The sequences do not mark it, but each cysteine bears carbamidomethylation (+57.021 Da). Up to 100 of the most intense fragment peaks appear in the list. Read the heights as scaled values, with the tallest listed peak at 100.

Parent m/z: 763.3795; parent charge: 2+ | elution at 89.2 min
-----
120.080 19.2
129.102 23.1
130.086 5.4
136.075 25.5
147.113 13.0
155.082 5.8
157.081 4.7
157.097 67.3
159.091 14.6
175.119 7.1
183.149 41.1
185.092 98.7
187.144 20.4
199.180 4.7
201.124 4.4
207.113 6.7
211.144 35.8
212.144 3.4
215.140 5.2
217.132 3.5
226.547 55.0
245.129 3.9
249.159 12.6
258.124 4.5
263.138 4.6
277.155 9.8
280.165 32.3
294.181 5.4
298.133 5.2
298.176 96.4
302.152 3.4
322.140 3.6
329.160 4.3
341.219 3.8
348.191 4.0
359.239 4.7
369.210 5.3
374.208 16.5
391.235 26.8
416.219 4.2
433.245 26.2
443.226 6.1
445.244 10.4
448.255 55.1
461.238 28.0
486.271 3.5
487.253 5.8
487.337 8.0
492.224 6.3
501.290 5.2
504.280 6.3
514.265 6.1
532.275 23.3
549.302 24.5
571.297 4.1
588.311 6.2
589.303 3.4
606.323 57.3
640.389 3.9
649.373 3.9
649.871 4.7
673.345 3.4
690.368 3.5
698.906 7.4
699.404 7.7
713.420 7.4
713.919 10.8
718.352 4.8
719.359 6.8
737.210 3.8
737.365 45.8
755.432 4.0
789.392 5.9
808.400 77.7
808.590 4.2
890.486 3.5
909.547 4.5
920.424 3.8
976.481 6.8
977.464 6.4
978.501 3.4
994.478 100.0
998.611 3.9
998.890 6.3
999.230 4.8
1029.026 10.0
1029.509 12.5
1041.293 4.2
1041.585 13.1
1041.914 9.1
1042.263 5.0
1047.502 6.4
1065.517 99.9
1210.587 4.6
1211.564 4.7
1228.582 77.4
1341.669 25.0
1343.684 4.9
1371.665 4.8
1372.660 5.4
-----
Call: SPLYAWAMGTGPFK - 0.99
Calculated monoisotopic mass: 1524.7435 Da
Error: +0.6 ppm
Intensity explained: 78%
Bonds covered: 12 of 13
Species: Fervidobacterium pennivorans
Measured neutral mass: 1524.744 Da
Fragment assignments: 994.478 y9 | 1065.517 y10 | 185.092 b2 | 298.176 b3 | 808.400 y8 | 1228.582 y11 | 157.097 a2 | 606.323 y6 | 448.255 y4 | 737.365 y7 | 183.149 internal PL-28 | 211.144 internal PL | 280.165 b3-18 | 461.238 b4 | 391.235 y3 | 433.245 a4 | 136.075 Y immonium | 1341.669 y12 | 549.302 y5 | 532.275 b5 | 129.102 y1-18 | 120.080 F immonium | 374.208 y3-17 | 159.091 W immonium | 147.113 y1 | 445.244 internal PLYA | 277.155 y2-17 | 719.359 y7-18 | 1047.502 y10-18 | 492.224 internal YAWA | 504.280 a5 | 588.311 y6-18 | 443.226 b4-18 | 514.265 b5-18 | 789.392 b7 | 155.082 internal GP | 130.086 y1-17 | 294.181 y2 | 718.352 b6 | 1211.564 y11-17 | 258.124 internal AW | 329.160 internal AWA | 348.191 internal LYA | 245.129 internal PF | 920.424 b8 | 217.132 internal PF-28 | 589.303 y6-17 | 302.152 internal GPF

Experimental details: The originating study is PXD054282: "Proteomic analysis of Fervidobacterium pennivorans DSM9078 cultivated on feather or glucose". In terms of species, the sample is from Fervidobacterium pennivorans DSM 9078. Conditions of this sample: strain: DSM 9078; genome: CP003260. The protein sample was treated with trypsin for digestion. Instrument for these spectra: Orbitrap Exploris 480.